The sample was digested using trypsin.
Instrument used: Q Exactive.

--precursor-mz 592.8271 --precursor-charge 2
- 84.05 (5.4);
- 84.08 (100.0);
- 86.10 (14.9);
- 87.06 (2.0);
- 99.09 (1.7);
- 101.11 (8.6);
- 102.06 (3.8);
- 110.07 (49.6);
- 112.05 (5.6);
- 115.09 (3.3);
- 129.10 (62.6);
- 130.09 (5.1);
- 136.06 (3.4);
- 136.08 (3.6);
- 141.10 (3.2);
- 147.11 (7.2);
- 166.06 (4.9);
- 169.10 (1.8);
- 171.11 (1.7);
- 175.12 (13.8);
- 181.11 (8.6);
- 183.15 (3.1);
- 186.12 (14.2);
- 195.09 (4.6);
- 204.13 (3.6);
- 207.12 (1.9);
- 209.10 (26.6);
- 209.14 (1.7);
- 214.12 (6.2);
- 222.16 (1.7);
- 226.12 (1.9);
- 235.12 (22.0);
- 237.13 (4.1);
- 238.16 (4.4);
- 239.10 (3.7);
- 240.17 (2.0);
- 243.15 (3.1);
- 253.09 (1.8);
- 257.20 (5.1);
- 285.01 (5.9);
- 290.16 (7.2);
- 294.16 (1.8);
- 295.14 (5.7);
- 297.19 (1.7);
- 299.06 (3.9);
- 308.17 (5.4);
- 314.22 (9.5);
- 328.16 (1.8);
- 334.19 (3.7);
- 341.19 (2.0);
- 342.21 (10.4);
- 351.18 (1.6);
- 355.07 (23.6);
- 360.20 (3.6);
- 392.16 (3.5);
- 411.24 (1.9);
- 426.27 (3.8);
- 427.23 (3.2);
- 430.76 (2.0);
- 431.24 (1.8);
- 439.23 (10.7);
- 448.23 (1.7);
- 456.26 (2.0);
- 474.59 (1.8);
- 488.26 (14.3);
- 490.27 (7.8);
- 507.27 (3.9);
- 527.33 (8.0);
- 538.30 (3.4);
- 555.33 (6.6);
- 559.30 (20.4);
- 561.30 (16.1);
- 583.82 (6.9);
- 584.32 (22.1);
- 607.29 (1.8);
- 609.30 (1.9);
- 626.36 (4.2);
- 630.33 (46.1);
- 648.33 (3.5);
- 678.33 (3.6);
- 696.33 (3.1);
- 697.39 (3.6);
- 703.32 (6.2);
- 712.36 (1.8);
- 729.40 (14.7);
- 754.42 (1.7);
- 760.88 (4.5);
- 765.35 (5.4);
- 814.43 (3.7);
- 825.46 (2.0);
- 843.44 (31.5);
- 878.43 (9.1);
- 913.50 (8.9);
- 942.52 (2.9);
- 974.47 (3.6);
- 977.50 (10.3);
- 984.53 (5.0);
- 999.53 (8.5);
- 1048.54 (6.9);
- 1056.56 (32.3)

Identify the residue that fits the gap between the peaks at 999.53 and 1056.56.
Spacing 57.03 -> glycine (G), residue mass 57.02.

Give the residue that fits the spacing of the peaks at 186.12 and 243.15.
The residue mass of glycine (G) is 57.02, which matches the gap of 57.03.

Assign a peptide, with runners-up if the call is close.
{"KGGVNVAAGAANR": "99%"}

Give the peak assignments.
84.08: imm K-NH3 | 87.06: imm N | 101.11: a_1 | 169.10: b_2-NH3 | 175.12: y_1 | 186.12: b_2 | 214.12: internal GGV | 226.12: b_3-NH3 | 243.15: b_3 | 314.22: a_4 | 328.16: internal GGVN | 342.21: b_4 | 360.20: y_3 | 431.24: y_4 | 439.23: b_5-NH3 | 456.26: b_5 | 488.26: y_5 | 527.33: a_6 | 538.30: b_6-NH3 | 555.33: b_6 | 559.30: y_6 | 583.82: precursor-H2O²⁺ | 584.32: precursor-NH3²⁺ | 626.36: b_7 | 630.33: y_7 | 697.39: b_8 | 729.40: y_8 | 754.42: b_9 | 825.46: b_10 | 843.44: y_9 | 942.52: y_10 | 999.53: y_11 | 1056.56: y_12

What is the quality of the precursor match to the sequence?
With a calculated m/z of 592.8284, the error comes to -2.1 ppm.

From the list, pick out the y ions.
y1, y3, y4, y5, y6, y7, y8, y9, y10, y11 and y12.